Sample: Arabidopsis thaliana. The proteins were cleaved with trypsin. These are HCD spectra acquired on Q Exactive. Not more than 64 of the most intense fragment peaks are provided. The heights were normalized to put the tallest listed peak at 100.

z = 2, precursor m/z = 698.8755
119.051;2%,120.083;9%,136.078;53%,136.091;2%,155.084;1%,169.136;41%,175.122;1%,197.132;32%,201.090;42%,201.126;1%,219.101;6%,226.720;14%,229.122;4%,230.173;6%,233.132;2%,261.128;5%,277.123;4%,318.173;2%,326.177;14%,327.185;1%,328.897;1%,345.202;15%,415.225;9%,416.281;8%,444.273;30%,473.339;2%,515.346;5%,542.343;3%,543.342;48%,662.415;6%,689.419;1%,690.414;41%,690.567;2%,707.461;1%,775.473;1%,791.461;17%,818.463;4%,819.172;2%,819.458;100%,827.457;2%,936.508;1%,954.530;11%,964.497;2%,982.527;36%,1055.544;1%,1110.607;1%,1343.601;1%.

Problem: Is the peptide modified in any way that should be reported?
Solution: Yes, this peptide carries a TMT 6/10/11-plex tag on the N-terminus.

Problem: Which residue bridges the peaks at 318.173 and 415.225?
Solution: The spacing of 97.052 matches proline (P), whose residue mass is 97.053.

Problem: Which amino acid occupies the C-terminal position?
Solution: It is alanine (A).

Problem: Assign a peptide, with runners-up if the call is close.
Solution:
* (+229.16)-DVVFEYPVEA | firm

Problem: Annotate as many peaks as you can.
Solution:
ion	m/z
y2	219.10
y3	318.17
y4	415.23
b1	345.20
b2	444.27
b3	543.34
b4	690.41
b5	819.46
b6	982.53
y2-H2O	201.09
a2	416.28
a3	515.35
a4	662.42
a5	791.46
a6	954.53
PV-CO internal	169.14
PV internal	197.13
VE-CO internal	201.13
VE internal	229.12
YP-CO internal	233.13
YP internal	261.13
FE internal	277.12
PVE internal	326.18
Imm-F	120.08
Imm-Y	136.08
cleaved tag	230.17
PVE internal iso1	327.19

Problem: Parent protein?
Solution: Small ribosomal subunit protein eS7x (RPS7C, Q8LD03), residues 181 to 190; the same sequence is also encoded elsewhere (other genes: 1).

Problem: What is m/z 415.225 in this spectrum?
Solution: The signal at m/z 415.225 is annotated y4: the last 4 residues (PVEA), charge 1+.

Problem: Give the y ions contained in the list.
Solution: y2, y3 and y4.